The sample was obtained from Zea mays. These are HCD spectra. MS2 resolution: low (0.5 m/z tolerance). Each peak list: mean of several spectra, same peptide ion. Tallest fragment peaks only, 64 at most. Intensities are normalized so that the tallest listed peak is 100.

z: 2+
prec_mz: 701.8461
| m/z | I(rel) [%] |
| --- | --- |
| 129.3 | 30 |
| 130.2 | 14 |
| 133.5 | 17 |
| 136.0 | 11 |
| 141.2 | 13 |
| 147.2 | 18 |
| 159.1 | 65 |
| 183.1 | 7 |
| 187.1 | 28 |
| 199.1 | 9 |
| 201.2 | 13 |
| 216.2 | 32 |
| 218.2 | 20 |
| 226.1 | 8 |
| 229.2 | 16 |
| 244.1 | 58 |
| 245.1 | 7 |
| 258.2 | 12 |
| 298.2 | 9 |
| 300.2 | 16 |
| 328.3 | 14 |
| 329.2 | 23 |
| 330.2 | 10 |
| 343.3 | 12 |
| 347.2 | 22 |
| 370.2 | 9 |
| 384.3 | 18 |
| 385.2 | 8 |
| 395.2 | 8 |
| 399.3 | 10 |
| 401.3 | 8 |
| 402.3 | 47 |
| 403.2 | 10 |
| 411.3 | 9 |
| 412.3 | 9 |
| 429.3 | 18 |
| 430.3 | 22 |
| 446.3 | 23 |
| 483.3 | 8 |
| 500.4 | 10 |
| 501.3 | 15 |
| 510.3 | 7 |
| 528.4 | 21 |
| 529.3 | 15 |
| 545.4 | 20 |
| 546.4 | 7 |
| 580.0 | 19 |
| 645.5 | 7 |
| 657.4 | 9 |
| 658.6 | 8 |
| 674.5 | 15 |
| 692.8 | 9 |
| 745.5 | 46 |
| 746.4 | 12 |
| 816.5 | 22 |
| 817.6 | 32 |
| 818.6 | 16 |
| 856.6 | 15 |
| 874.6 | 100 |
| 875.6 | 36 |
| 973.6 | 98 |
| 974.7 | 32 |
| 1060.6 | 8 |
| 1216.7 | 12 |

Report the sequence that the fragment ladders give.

The precursor at m/z 701.8461 with charge 2+ has a neutral mass of 1401.678 Da.

y series read C-terminus first; origin at water plus a proton (19.018):
y1 147.2: +128.2 = K/Q
y2 218.2: +71.0 = A
y3 347.2: +129.0 = E
y4 446.3: +99.1 = V
y5 545.4: +99.1 = V
y6 674.5: +129.1 = E
y7 745.5: +71.0 = A
y8 874.6: +129.1 = E
y9 973.6: +99.0 = V
y11 1216.7: +243.1 = possibly D + K/Q, or E + N, or G + W, or R + S
Step from the final y ion to the whole peptide (MH+): 186.0 = possibly W, or A + D, or E + G, or S + V

The b-ion series, read from the N-terminus, with a start of 1.007 (one proton):
b? 187.1: +186.1 = possibly W, or A + D, or E + G, or S + V
b? 244.1: +57.0 = G
b? 430.3: +186.2 = W
b? 529.3: +99.0 = V

What the steps support is {186.1}GWVEAEVVEA(K/Q); they leave the rest open.

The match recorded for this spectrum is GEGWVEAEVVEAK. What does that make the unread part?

GE weighs 186.064, for the gap of 186.1.
The peptide's calculated mass is 1401.678 Da.

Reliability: confident
Identified fragments: y1 (147.2), b2 (187.1), y2-NH3 (201.2), a3 (216.2), y2 (218.2), b3-H2O (226.1), b3 (244.1), y3-H2O (329.2), y3 (347.2), a4 (402.3), b4-H2O (412.3), y4-NH3 (429.3), b4 (430.3), y4 (446.3), a5 (501.3), y5-NH3 (528.4), b5 (529.3), y5 (545.4), y5 iso1 (546.4), y6-NH3 (657.4), y6 (674.5), precursor-H2O++ (692.8), y7 (745.5), y7 iso1 (746.4), y8 (874.6), y8 iso1 (875.6), y9 (973.6), y9 iso1 (974.7), y11 (1216.7)